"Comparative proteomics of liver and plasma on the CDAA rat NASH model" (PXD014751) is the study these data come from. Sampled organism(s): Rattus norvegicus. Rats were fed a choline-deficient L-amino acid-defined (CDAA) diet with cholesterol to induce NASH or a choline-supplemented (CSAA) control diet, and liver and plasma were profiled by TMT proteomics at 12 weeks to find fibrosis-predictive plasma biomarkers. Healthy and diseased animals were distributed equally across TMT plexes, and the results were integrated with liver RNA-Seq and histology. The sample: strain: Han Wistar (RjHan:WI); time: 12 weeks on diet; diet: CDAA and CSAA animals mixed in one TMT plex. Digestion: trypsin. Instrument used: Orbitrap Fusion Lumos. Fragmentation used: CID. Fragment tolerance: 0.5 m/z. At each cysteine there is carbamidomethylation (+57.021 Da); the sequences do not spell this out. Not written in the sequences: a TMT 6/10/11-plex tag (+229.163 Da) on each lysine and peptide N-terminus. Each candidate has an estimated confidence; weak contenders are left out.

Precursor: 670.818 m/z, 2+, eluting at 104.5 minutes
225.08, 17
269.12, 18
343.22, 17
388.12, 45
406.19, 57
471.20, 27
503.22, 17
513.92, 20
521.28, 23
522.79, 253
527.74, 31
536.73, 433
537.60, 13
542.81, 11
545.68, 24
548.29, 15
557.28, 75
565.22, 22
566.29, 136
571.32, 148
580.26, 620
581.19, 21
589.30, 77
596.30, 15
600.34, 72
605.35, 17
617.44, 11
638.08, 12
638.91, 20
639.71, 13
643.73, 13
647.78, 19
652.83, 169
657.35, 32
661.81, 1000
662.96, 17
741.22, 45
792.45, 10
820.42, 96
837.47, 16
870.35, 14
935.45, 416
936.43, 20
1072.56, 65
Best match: LQEGYDHSY, probability 99%
Monoisotopic mass: 1339.6247 Da; Cleavages seen: 7 of 8; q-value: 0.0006; Protein's organism: Rattus norvegicus; Precursor neutral mass: 1339.621 Da; Order not fixed by the main ion series: L1-Q2
Marked peaks: 269.12 is y2; 388.12 is y3-H2O; 406.19 is y3; 471.20 is b2; 521.28 is y4; 536.73 is b7++; 571.32 is b8-H2O++; 580.26 is b8++; 600.34 is b3; 657.35 is b4; 661.81 is parent-H2O++; 741.22 is y6; 820.42 is b5; 935.45 is b6; 936.43 is b6 M+1; 1072.56 is b7